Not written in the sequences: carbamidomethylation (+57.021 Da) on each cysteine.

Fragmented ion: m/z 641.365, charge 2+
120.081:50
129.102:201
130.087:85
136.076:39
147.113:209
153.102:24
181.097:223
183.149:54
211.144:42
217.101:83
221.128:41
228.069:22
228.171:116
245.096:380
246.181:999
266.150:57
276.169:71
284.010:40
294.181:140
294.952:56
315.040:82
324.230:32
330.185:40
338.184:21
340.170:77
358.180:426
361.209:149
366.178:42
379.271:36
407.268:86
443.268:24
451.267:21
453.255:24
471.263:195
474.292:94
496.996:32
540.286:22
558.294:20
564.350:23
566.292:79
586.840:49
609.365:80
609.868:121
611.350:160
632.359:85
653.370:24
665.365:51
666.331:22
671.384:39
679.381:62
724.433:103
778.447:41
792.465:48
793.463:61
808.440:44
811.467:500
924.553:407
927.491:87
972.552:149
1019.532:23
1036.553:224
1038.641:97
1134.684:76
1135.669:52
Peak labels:
m/z 129.102: y1-H2O
m/z 130.087: y1-NH3
m/z 147.113: y1
m/z 181.097: b2-CH4SO
m/z 183.149: int. PL-CO
m/z 211.144: int. PL
m/z 217.101: a2
m/z 228.171: y2-H2O
m/z 245.096: b2
m/z 246.181: y2
m/z 294.181: b3-CH4SO
m/z 324.230: int. PLL
m/z 330.185: a3
m/z 338.184: int. SLH
m/z 340.170: b3-H2O
m/z 358.180: b3
m/z 361.209: y3
m/z 366.178: int. HLD
m/z 407.268: b4-CH4SO
m/z 443.268: a4
m/z 451.267: int. LSLH
m/z 453.255: b4-H2O
m/z 471.263: b4
m/z 474.292: y4
m/z 540.286: b5-H2O
m/z 558.294: b5
m/z 609.365: prec-CH4SO^2+
m/z 611.350: y5
m/z 632.359: prec-H2O^2+
m/z 653.370: b6-H2O
m/z 671.384: b6
m/z 724.433: y6
m/z 793.463: y7-H2O
m/z 808.440: b7
m/z 811.467: y7
m/z 924.553: y8
m/z 972.552: b9-CH4SO
m/z 1036.553: b9
m/z 1134.684: y10
Candidate: M[Oxidation]PLLSLHLDVK
Estimated confidence: 0.99
Modifications: oxidation on M1
Chemical formula: C58H100N14O16S
Intensity explained: 82%
Backbone bonds with an ion: 10 of 10
Protein match: COMM domain-containing protein 8 (COMMD8, Q9NX08)
Location: 138-148
Residues the ladder does not order: none

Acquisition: Sample origin: Homo sapiens. The enzyme used for digestion was trypsin. Fragmentation method: HCD.